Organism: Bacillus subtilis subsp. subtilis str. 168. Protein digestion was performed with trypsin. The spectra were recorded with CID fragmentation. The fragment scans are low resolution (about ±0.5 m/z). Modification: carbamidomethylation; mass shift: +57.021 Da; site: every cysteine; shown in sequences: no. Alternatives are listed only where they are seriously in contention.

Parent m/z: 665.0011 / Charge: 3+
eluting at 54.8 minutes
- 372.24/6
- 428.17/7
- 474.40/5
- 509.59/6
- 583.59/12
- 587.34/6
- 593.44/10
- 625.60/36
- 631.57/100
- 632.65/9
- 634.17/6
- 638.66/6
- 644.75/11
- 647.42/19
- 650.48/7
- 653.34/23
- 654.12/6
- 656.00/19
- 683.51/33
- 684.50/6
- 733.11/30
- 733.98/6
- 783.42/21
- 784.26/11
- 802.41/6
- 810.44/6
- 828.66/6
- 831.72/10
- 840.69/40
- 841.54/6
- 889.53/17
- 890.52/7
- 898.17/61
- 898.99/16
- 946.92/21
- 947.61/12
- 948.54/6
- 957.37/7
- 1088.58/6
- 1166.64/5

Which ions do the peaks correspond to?
y6	647.42
y9	947.61
y9^2	474.40
y11^2	583.59
y13^2	683.51
y14^2	733.11
y15^2	783.42
y16^2	840.69
y17^2	898.17
y18^2	946.92
y18^3	631.57
b4	428.17
b15^2	802.41
y4-H2O	372.24
y16-H2O^2	831.72
b8-H2O	810.44
y9 M+1	948.54

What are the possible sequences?
TPDNTVTVFAGQDKEATAK
Assignment confidence: 99%
Alternatives: nothing close

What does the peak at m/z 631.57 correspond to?
Assignment for m/z 631.57: y18^3, i.e. the last 18 residues (PDNTVTVFAGQDKEATAK), charge 3+.

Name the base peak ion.
The signal at m/z 631.57 is annotated y18^3: the last 18 residues (PDNTVTVFAGQDKEATAK), charge 3+.

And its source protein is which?
Bacilliredoxin BrxA (brxA, P54170), residues 74 to 92.

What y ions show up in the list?
y6, y9, y11, y13, y14, y15, y16, y17 and y18.